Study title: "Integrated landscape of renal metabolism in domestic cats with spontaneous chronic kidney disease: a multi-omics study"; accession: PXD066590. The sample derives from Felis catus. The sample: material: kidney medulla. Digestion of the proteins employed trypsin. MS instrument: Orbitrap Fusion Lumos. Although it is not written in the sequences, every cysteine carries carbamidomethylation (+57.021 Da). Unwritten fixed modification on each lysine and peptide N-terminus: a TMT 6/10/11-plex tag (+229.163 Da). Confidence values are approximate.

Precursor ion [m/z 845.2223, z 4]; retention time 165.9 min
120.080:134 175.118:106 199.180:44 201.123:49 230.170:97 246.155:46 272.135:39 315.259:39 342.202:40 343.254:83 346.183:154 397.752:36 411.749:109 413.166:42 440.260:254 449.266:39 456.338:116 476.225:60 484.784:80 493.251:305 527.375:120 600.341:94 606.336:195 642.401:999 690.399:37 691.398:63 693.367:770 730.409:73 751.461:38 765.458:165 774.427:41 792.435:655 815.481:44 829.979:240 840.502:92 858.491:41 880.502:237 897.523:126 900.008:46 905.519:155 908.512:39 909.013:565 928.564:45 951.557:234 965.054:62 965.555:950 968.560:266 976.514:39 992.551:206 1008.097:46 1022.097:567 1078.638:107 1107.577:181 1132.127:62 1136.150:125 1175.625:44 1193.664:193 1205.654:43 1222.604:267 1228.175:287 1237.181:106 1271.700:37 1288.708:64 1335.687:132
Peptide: LLADPTGAFGKETGLLLDDSLVSLFGNR
Chance of being right: 0.99
Modified residues: only the fixed ones; Calculated mass: 3376.8648 Da; Explained intensity: 85%; Backbone bonds with an ion: 24 of 27; Species: Felis catus; Observed mass: 3376.860 Da; Order not fixed by the main ion series: P5-T6, G10-K11, G26-N27
Peak annotations: immonium F at 120.080, y_1 at 175.118, int SL at 201.123, cleaved tag at 230.170, y_2-NH3 at 272.135, a_1 at 315.259, int LLD at 342.202, b_1 at 343.254, y_3 at 346.183, b_2 at 456.338, y_4-NH3 at 476.225, y_4 at 493.251, b_3 at 527.375, y_5 at 606.336, b_4 at 642.401, int FGKE at 691.398, y_6 at 693.367, b_11++ at 765.458, y_7-H2O at 774.427, y_7 at 792.435, b_12++ at 829.979, b_6 at 840.502, b_13++ at 880.502, b_7 at 897.523, b_14-H2O++ at 900.008, y_8 at 905.519, b_14++ at 909.013, b_15++ at 965.555, b_8 at 968.560, y_9 at 992.551, b_16++ at 1022.097, b_17++ at 1078.638, y_10 at 1107.577, y_19++ at 1132.127, b_18++ at 1136.150, b_19++ at 1193.664, y_20++ at 1205.654, y_11 at 1222.604, b_20-H2O++ at 1228.175, b_20++ at 1237.181, y_12 at 1335.687